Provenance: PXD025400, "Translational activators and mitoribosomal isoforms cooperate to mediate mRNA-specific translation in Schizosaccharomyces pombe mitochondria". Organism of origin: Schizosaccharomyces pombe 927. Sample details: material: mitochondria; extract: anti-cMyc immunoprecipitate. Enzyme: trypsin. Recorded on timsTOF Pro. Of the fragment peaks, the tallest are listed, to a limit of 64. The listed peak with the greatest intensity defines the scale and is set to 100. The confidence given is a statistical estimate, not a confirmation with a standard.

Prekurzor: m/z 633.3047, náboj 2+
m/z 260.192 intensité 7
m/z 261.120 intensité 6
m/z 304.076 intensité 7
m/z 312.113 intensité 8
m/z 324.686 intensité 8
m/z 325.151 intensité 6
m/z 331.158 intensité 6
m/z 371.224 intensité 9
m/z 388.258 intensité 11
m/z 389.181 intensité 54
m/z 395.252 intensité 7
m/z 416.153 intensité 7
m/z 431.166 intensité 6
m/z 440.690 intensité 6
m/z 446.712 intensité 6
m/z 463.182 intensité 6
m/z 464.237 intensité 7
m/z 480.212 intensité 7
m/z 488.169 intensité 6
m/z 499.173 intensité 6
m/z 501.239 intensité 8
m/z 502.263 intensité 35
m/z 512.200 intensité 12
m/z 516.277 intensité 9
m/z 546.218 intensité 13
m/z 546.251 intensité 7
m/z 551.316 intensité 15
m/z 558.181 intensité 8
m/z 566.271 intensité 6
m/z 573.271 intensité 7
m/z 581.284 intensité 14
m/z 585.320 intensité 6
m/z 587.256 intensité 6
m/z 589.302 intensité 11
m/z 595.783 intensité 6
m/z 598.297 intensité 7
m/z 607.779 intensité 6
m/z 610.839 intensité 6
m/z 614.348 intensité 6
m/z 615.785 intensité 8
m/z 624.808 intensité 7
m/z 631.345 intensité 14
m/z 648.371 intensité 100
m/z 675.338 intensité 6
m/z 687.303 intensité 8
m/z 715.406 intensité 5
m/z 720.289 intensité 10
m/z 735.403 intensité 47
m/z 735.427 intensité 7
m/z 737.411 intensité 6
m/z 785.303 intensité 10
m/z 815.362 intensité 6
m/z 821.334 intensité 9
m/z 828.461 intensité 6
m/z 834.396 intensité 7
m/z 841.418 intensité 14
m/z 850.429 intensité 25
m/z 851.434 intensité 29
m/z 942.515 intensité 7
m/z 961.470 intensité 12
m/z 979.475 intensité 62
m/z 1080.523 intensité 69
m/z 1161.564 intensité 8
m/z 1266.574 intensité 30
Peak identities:
260.192 y2 +IK
388.258 y3 +Q
551.316 y4 +Y
648.371 y5 +P
324.686 y5^2
735.403 y6 +S
850.429 y7 +D
979.475 y8 +E
1080.523 y9 +T
371.224 y3-NH3
631.345 y5-NH3
961.470 y8-H2O
389.181 internal-PYQ
463.182 internal-DSPY
502.263 internal-PYQI
Likeliest peptide: NATEDSPYQIK
Conf.: 99%
Modifications: none
Molecular formula: C54H84N14O21
Matched intensity: 53%
Measured neutral mass: 1264.595 Da